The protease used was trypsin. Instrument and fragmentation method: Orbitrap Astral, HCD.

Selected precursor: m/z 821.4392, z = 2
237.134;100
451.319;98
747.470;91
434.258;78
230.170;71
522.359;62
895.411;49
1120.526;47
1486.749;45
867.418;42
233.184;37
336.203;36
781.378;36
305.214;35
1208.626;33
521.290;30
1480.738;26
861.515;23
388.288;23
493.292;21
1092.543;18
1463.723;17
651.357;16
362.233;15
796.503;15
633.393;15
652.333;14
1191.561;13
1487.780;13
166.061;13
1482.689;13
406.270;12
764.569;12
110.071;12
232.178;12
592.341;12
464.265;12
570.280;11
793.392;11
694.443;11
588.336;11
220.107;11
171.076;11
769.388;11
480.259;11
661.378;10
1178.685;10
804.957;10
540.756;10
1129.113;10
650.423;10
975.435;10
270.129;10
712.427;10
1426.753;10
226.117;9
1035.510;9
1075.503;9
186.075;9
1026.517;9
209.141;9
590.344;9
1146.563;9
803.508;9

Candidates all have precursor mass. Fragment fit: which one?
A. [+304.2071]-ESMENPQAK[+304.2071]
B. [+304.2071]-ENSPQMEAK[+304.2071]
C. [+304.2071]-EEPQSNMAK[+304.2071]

[+304.2071]-ESMENPQAK[+304.2071], option A. Series b and y, matched ions: 13 for A, 6 for B and 6 for C.

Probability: 99%
Annotated peaks: 451.319 = y1, 522.359 = y2, 650.423 = y3, 747.470 = y4, 861.515 = y5, 1208.626 = y8, 434.258 = b1, 521.290 = b2, 652.333 = b3, 781.378 = b4, 895.411 = b5, 1120.526 = b7, 1191.561 = b8, 633.393 = y3-NH3, 975.435 = b6-NH3, 406.270 = a1, 493.292 = a2, 867.418 = a5, 226.117 = internal-PQ, 305.214 = whole tag